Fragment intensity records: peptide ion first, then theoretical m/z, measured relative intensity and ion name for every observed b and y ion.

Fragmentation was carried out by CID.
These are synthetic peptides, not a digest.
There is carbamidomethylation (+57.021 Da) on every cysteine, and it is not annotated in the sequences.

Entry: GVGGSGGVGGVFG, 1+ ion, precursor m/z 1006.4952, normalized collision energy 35
415.194;7 = b6
535.287;17 = y6
592.309;13 = y7
628.305;3 = b9
649.330;37 = y8
685.326;17 = b10
736.362;7 = y9
784.395;87 = b11
850.405;100 = y11
931.463;80 = b12
949.474;27 = y12

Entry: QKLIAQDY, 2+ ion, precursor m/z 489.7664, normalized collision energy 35
182.081;73 = y1
297.108;60 = y2
370.245;7 = b3
399.229;87 = b7++
425.167;27 = y3
425.737;7 = y7++
483.329;27 = b4
496.204;27 = y4
554.366;7 = b5
609.288;13 = y5
682.425;27 = b6
722.372;20 = y6
797.452;100 = b7

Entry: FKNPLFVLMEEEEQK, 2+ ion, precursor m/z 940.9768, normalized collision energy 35
390.214;27 = b3
404.214;1 = y3
533.257;3 = y4
545.810;2 = b9++
600.350;4 = b5
662.299;3 = y5
697.847;1 = y11++
739.373;2 = b12++
746.374;5 = y12++
747.419;6 = b6
791.342;5 = y6
803.395;1 = y13++
846.487;13 = b7
867.443;4 = y14++
922.382;11 = y7
959.571;5 = b8
1035.466;13 = y8
1090.612;4 = b9
1134.535;11 = y9
1219.654;3 = b10
1281.603;8 = y10
1348.697;2 = b11
1394.687;1 = y11
1477.740;2 = b12
1491.740;100 = y12
1606.782;2 = b13

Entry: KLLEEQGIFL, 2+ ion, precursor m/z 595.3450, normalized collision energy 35
279.170;100 = y2
355.270;7 = b3
449.276;4 = y4
456.263;7 = b8++
484.313;11 = b4
529.798;7 = b9++
577.334;5 = y5
613.356;7 = b5
706.377;5 = y6
741.414;7 = b6
835.420;4 = y7
911.520;65 = b8
948.504;2 = y8
1058.588;4 = b9
1061.588;2 = y9

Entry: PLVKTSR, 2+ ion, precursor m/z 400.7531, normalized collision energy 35
175.119;18 = y1
211.144;42 = b2
246.150;2 = y4++
262.151;6 = y2
295.685;7 = y5++
310.213;16 = b3
313.697;98 = b6++
352.227;25 = y6++
363.199;29 = y3
438.307;3 = b4
491.294;48 = y4
539.355;3 = b5
590.362;100 = y5
626.387;13 = b6
703.446;11 = y6

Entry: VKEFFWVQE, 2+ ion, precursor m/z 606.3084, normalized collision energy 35
228.171;19 = b2
276.119;29 = y2
357.213;7 = b3
375.187;41 = y3
468.753;8 = b7++
504.282;33 = b4
532.782;42 = b8++
556.774;2 = y8++
561.267;94 = y4
651.350;92 = b5
708.335;41 = y5
837.429;83 = b6
855.404;9 = y6
936.498;100 = b7
984.446;22 = y7
1064.556;55 = b8
1112.541;2 = y8

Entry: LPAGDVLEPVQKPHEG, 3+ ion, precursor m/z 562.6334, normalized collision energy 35
211.144;6 = b2
339.203;3 = b4
342.141;3 = y3
439.194;9 = y4
446.238;57 = y8++
454.230;9 = b5
510.759;6 = y9++
553.298;17 = b6
567.289;6 = y5
616.835;9 = y11++
666.382;9 = b7
672.880;3 = b13++
674.349;14 = y12++
695.347;20 = y6
702.859;37 = y13++
738.378;100 = y14++
741.409;23 = b14++
786.904;51 = y15++
794.416;6 = y7
795.425;29 = b8
805.930;3 = b15++
891.468;23 = y8
892.477;11 = b9

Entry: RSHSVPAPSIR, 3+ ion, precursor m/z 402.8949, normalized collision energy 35
234.619;3 = b4++
236.648;3 = y4++
284.154;22 = b5++
320.692;100 = y6++
332.680;1 = b6++
368.198;7 = b7++
381.199;2 = b3
468.231;3 = b4
472.288;15 = y4
543.325;1 = y5
567.300;42 = b5
640.378;32 = y6